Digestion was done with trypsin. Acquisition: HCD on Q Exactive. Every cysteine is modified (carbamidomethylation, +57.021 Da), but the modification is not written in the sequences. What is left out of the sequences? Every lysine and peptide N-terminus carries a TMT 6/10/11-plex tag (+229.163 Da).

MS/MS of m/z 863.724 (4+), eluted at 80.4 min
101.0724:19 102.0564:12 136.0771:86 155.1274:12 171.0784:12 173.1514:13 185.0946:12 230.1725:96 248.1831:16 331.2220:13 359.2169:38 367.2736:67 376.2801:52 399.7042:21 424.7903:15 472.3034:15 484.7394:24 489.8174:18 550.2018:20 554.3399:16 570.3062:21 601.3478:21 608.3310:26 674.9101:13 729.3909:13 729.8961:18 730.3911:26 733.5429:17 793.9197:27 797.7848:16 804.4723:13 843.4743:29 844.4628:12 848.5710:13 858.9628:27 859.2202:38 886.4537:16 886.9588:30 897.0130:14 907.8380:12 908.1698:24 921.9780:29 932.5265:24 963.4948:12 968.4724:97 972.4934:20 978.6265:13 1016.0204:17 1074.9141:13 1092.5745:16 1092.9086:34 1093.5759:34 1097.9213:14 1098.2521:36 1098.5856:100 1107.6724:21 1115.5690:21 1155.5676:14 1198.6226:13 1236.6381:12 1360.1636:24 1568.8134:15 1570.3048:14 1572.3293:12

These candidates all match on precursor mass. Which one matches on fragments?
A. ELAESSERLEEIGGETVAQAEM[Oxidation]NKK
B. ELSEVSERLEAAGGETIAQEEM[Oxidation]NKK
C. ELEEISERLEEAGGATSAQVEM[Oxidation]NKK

C, namely ELEEISERLEEAGGATSAQVEM[Oxidation]NKK. Matched ions (b and y): 6 for A, 6 for B and 18 for C.

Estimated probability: 90%
Peaks accounted for: intact tag (230.1725), y2(2+) (367.2736), y1 (376.2801), b1 (359.2169), parent-H2O(4+) (859.2202), b14(2+) iso1 (886.9588), b5 (843.4743), b15(2+) (921.9780), b11(2+) (793.9197), b4 (730.3911), b8(2+) (608.3310), y21(3+) (908.1698), b23(2+) (1360.1636), b19(2+) (1115.5690), b3 (601.3478), b16(2+) (972.4934), imm. Q (101.0724), b10(2+) iso1 (729.8961), y2 (733.5429), b17(2+) (1016.0204), b14(2+) (886.4537), b2 (472.3034), b11-H2O (1568.8134), a1 (331.2220), b8-NH3 (1198.6226), b10(2+) (729.3909), b16-H2O(2+) (963.4948), imm. E (102.0564)